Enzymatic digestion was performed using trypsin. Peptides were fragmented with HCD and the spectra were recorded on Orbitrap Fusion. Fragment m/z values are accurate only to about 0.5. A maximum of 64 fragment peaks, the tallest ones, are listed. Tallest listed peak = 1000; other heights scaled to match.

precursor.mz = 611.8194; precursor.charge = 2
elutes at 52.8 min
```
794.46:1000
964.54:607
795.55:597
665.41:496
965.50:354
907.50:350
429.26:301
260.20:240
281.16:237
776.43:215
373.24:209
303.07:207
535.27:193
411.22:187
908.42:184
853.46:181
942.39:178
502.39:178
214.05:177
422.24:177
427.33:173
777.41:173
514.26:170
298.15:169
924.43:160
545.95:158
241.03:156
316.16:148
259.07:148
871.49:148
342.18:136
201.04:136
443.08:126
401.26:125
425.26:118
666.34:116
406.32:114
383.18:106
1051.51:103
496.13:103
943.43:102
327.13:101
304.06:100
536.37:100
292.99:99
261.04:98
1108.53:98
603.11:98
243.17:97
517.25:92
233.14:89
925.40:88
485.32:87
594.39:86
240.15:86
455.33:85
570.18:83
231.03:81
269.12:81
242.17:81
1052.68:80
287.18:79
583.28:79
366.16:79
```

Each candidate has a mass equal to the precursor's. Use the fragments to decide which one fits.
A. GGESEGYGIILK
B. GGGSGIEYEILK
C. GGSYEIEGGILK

B, peptide GGGSGIEYEILK.

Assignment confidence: confident
Peak annotations:
  231.03 a4
  241.03 b4-H2O
  243.17 y2-NH3
  259.07 b4
  260.20 y2
  298.15 b5-H2O
  316.16 b5
  373.24 y3
  401.26 a6
  411.22 b6-H2O
  429.26 b6
  485.32 y4-NH3
  502.39 y4
  583.28 y11++
  603.11 precursor-H2O++
  665.41 y5
  666.34 y5 M+1
  776.43 y6-H2O
  794.46 y6
  795.55 y6 M+1
  907.50 y7
  908.42 y7 M+1
  964.54 y8
  965.50 y8 M+1
  1051.51 y9
  1052.68 y9 M+1
  1108.53 y10